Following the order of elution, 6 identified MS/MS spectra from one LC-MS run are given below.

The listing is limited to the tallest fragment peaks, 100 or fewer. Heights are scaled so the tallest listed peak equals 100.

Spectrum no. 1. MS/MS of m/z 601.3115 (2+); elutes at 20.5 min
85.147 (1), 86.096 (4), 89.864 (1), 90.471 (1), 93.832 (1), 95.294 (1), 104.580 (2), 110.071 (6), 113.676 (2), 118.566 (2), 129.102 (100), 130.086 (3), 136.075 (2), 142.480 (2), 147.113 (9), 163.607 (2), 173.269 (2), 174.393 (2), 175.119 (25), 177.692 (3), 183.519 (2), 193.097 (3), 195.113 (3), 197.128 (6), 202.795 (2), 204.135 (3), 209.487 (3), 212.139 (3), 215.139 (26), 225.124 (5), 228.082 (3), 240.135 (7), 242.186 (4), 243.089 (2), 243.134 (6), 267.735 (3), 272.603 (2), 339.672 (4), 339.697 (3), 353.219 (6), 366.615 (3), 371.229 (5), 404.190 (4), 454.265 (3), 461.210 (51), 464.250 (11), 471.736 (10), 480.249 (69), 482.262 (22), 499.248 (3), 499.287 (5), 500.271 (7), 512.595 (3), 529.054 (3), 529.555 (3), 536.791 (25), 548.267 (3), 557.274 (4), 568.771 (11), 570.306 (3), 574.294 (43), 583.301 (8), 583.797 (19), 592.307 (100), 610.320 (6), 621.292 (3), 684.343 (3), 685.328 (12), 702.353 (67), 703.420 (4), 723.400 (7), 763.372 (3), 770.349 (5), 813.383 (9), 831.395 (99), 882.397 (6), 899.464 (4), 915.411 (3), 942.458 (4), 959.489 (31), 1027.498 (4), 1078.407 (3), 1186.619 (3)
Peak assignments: {"592.307": "prec-H2O 2+", "831.395": "y7", "480.249": "y8 2+", "702.353": "y6", "461.210": "y4", "574.294": "y5", "959.489": "y8", "215.139": "a2", "536.791": "y9 2+", "175.119": "y1", "482.262": "b4-H2O", "685.328": "y6-NH3", "471.736": "y8-NH3 2+", "813.383": "y7-H2O", "500.271": "b4", "723.400": "b6-H2O", "243.134": "b2", "353.219": "b3-H2O", "610.320": "b5-H2O", "499.287": "internal-LKEQ", "371.229": "b3", "225.124": "b2-H2O", "1027.498": "b9", "242.186": "internal-LK", "86.096": "L/I immonium", "404.190": "y3", "942.458": "y8-NH3", "684.343": "y6-H2O"}
Shortlist:
* ELKEQLGNDR (prob. 99%)

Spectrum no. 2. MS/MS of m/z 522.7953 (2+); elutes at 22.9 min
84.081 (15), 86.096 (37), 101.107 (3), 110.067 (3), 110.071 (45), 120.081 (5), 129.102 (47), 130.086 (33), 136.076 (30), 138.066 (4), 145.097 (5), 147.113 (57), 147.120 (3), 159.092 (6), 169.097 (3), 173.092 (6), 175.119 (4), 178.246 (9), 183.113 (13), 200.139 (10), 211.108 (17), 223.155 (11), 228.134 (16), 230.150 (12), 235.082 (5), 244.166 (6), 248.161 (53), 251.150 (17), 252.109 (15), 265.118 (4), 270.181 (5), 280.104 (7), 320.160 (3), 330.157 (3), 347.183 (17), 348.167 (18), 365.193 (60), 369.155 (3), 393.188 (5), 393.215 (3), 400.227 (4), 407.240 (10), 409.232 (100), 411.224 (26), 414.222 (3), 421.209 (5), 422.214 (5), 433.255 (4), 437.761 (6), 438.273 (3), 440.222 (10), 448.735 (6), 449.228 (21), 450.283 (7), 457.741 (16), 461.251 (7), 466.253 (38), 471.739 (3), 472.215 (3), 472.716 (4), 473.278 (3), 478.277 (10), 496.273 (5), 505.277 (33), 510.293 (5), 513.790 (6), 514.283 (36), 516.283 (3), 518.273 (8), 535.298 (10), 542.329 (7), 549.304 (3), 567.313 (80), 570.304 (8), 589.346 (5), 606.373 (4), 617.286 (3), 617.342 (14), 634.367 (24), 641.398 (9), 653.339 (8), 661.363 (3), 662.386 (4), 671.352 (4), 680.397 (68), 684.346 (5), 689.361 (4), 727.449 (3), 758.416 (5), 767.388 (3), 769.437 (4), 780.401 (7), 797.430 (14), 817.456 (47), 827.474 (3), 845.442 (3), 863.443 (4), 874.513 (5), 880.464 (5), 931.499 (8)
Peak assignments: {"409.232": "y7 2+", "567.313": "y5", "680.397": "y6", "365.193": "b3", "147.113": "y1", "248.161": "y2", "129.102": "y1-H2O", "817.456": "y7", "110.071": "H immonium", "466.253": "y8 2+", "86.096": "L/I immonium", "514.283": "prec-NH3 2+", "130.086": "y1-NH3", "136.076": "Y immonium", "411.224": "y3", "634.367": "b6", "348.167": "b3-NH3", "211.108": "b2-NH3", "251.150": "internal-HL", "347.183": "b3-H2O", "457.741": "y8-NH3 2+", "228.134": "b2", "84.081": "K-NH3 immonium", "252.109": "internal-NH", "617.342": "b6-NH3", "797.430": "b7", "230.150": "y2-H2O", "223.155": "internal-HL-CO", "535.298": "b5", "200.139": "a2", "478.277": "b4", "407.240": "internal-HLGV", "518.273": "b5-NH3", "931.499": "y8", "450.283": "a4", "780.401": "b7-NH3", "461.251": "b4-NH3", "513.790": "prec-H2O 2+", "422.214": "internal-NHLG", "880.464": "b8-H2O", "270.181": "internal-LGV", "421.209": "internal-GVYT", "510.293": "y4", "265.118": "internal-YT", "400.227": "y7-H2O 2+", "662.386": "y6-H2O", "769.437": "a7", "606.373": "a6", "549.304": "y5-H2O", "320.160": "internal-GVY", "101.107": "K immonium", "393.215": "y3-H2O"}
Shortlist:
* LNHLGVYTK (prob. 99%)

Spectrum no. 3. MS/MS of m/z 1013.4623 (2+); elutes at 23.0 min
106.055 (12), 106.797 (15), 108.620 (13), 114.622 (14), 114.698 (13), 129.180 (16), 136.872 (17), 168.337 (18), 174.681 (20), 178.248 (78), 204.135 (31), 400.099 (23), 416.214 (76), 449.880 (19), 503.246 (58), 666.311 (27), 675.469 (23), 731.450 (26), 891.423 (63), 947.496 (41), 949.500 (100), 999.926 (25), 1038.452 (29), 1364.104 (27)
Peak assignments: {"416.214": "y4", "891.423": "y8", "503.246": "y5", "204.135": "y2", "1038.452": "y9", "666.311": "y6"}
Shortlist:
* LTNTNQTSQM[Oxidation]PQYSPDGK (prob. 90%)

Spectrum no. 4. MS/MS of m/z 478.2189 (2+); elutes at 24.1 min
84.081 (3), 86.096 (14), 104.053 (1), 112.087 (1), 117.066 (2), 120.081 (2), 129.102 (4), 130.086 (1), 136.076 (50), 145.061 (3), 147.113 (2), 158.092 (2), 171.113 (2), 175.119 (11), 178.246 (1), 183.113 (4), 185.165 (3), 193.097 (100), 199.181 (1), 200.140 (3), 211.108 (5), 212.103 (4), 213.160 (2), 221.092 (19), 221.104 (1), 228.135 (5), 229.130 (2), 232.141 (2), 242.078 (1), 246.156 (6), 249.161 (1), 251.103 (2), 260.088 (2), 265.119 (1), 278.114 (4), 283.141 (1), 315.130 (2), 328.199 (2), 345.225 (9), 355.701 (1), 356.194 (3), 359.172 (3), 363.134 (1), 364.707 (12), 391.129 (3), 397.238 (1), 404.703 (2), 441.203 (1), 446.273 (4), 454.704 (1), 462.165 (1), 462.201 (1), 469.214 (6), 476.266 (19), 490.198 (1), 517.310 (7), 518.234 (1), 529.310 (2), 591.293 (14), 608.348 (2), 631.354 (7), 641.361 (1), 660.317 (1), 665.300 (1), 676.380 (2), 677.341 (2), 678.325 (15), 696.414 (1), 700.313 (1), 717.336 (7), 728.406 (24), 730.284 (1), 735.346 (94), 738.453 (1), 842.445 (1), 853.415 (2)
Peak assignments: {"193.097": "a2", "735.346": "y7", "136.076": "Y immonium", "221.092": "b2", "476.266": "y4", "678.325": "y6", "591.293": "y5", "175.119": "y1", "345.225": "y3", "717.336": "y7-H2O", "246.156": "y2", "469.214": "prec-H2O 2+", "278.114": "b3", "359.172": "y7-H2O 2+", "145.061": "internal-GS", "391.129": "internal-GSDM", "229.130": "y2-NH3", "328.199": "y3-NH3", "117.066": "internal-GS-CO", "171.113": "internal-VA", "158.092": "y1-NH3", "260.088": "internal-GSD", "660.317": "y6-H2O", "104.053": "M immonium", "242.078": "internal-GSD-H2O", "462.165": "b5-H2O", "112.087": "R-NH3 immonium"}
Shortlist:
* GYGSDMVAR (prob. 99%)
Probable second peptide in the scan: LNPNATLGR [z=2] - b2 228.135, y2 232.141, y4 446.273, y5 517.310, y6 631.354, y7 728.406, y8 842.445

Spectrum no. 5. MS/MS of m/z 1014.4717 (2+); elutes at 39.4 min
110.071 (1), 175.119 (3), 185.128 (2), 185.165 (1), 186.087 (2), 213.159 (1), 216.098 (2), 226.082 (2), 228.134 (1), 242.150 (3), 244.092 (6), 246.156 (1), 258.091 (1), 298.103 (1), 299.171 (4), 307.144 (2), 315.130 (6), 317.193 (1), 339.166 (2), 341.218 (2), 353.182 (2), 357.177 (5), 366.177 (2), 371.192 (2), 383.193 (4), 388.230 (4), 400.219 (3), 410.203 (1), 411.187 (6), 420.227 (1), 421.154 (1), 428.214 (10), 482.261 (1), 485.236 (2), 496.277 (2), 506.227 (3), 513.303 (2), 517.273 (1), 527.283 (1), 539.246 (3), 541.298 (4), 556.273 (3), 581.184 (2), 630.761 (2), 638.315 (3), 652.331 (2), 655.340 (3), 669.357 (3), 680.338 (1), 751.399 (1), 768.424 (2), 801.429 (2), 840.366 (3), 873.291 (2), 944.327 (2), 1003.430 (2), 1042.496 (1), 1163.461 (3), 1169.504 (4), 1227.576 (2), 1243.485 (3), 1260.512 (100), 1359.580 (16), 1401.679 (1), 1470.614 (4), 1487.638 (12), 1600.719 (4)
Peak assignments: {"1260.512": "y10", "1359.580": "y11", "1487.638": "y12", "428.214": "b4", "244.092": "internal-NE", "411.187": "b4-NH3", "315.130": "internal-ANE", "357.177": "internal-NEL", "299.171": "b3", "388.230": "y4", "1470.614": "y12-NH3", "1600.719": "y13", "541.298": "b5", "669.357": "b6", "1163.461": "y9", "175.119": "y1", "242.150": "internal-LQ", "400.219": "a4", "840.366": "y7", "1243.485": "y10-NH3", "1003.430": "y8", "186.087": "internal-AN", "185.128": "b2", "371.192": "internal-ELQ", "581.184": "internal-PC[Carbamidomethyl]YC[Carbamidomethyl]", "353.182": "internal-ELQ-H2O", "341.218": "internal-LQV", "339.166": "internal-NEL-H2O", "768.424": "b7", "226.082": "internal-NE-H2O", "630.761": "y10 2+", "873.291": "internal-PC[Carbamidomethyl]YC[Carbamidomethyl]YE", "652.331": "b6-NH3", "216.098": "internal-NE-CO", "485.236": "internal-NELQ", "513.303": "a5", "421.154": "internal-PC[Carbamidomethyl]Y", "680.338": "y6", "410.203": "b4-H2O", "751.399": "b7-NH3", "317.193": "y3", "517.273": "y5", "246.156": "y2", "258.091": "internal-PC[Carbamidomethyl]", "228.134": "internal-QV"}
Shortlist:
* IANELQVPC[Carbamidomethyl]YC[Carbamidomethyl]YEAAAR (prob. 99%)
Probable second peptide in the scan: DLHSGTFGGAVANPANVLC[Carbamidomethyl]K [z=2] - y2 307.144, b3 366.177, y3 420.227, y7 801.429, b11 1042.496, b13 1227.576

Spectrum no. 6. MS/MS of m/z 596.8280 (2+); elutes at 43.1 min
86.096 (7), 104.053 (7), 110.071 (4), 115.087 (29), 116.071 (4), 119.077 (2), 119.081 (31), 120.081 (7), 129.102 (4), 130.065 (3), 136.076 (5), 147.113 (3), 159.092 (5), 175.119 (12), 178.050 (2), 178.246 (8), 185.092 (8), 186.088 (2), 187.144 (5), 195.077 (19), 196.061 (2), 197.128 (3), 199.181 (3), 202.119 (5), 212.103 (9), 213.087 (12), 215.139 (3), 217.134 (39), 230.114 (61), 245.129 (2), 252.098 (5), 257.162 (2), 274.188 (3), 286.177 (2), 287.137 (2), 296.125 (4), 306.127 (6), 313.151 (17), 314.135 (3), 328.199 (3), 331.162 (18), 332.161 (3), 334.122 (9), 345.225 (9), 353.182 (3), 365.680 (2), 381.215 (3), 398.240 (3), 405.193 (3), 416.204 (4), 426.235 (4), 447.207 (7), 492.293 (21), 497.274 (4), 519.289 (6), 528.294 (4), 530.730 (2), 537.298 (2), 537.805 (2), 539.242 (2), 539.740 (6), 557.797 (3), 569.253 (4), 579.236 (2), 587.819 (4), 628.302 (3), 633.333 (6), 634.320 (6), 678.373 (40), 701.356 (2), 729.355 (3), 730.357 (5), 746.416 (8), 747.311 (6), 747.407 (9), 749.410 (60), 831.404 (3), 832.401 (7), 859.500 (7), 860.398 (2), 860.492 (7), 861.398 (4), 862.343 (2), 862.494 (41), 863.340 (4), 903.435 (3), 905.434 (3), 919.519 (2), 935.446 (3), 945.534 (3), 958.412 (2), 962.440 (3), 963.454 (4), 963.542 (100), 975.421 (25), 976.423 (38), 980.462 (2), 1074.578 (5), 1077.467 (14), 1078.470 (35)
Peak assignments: {"963.542": "y8", "230.114": "b2", "749.410": "y6", "862.494": "y7", "678.373": "y5", "492.293": "y4", "331.162": "b3", "313.151": "b3-H2O", "175.119": "y1", "213.087": "b2-NH3", "212.103": "b2-H2O", "345.225": "y3", "86.096": "L/I immonium", "120.081": "F immonium", "187.144": "internal-TL-CO", "1074.578": "y9-NH3", "202.119": "a2", "159.092": "W immonium", "497.274": "b5-H2O", "587.819": "prec-H2O 2+", "426.235": "b4-H2O", "215.139": "internal-TL", "405.193": "internal-AWF", "314.135": "b3-NH3", "197.128": "internal-TL-H2O", "945.534": "y8-H2O", "328.199": "y3-NH3", "831.404": "b7-NH3", "274.188": "y2", "537.805": "y9-H2O 2+ 13C", "286.177": "internal-TLA", "537.298": "y9-H2O 2+", "257.162": "y2-NH3", "701.356": "b6"}
Shortlist:
* TQTLAWFAVR (prob. 99%)
Probable second peptide in the scan: M[Oxidation]WLINSSIGR [z=2] - b2 334.122, b3 447.207, y5 519.289, y6 633.333, y7 746.416, y8 859.500

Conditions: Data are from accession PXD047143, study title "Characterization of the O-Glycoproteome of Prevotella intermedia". This one is from Prevotella intermedia ATCC 25611 = DSM 20706. Cells lysed and fractionated; SDS-PAGE into 12 gel segments, in-gel trypsin digestion; Dionex UHPLC with Orbitrap Fusion Lumos, FAIMS, HCD/CID/ETD/EThcD. Experimental condition: strain: ATCC 25611. Peptides were produced with trypsin as the protease. What were the spectra measured on? Orbitrap Fusion Lumos.